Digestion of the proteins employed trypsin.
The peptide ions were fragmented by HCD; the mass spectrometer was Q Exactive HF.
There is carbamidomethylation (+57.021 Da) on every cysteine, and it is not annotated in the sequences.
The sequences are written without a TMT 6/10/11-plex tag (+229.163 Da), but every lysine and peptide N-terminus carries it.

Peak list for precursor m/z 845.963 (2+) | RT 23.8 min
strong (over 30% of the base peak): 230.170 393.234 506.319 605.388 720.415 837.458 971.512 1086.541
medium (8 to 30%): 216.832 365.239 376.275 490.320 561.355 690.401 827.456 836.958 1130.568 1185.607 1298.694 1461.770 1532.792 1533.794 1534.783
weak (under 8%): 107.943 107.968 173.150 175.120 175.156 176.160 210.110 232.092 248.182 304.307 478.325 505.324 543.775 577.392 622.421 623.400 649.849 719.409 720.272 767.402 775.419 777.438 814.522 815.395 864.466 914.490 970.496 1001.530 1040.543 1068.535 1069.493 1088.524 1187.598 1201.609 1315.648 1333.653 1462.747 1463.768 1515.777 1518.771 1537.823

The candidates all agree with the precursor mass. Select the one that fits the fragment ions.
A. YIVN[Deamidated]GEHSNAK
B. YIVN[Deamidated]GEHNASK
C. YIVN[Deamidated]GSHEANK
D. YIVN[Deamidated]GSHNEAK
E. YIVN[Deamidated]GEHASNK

Option C. Count of matched b and y ions: 16 for A, 14 for B, 22 for C, 18 for D and 16 for E.

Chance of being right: 99%
What each peak is: 376.275 y1, 490.320 y2, 561.355 y3, 690.401 y4, 827.456 y5, 914.490 y6, 971.512 y7, 1086.541 y8, 543.775 y8 2+, 1185.607 y9, 1298.694 y10, 649.849 y10 2+, 393.234 b1, 506.319 b2, 605.388 b3, 720.415 b4, 777.438 b5, 864.466 b6, 1001.530 b7, 1130.568 b8, 1201.609 b9, 1315.648 b10, 1068.535 y8-H2O, 365.239 a1, 478.325 a2, 577.392 a3, 836.958 prec-H2O 2+, 837.458 prec-NH3 2+, 230.170 whole tag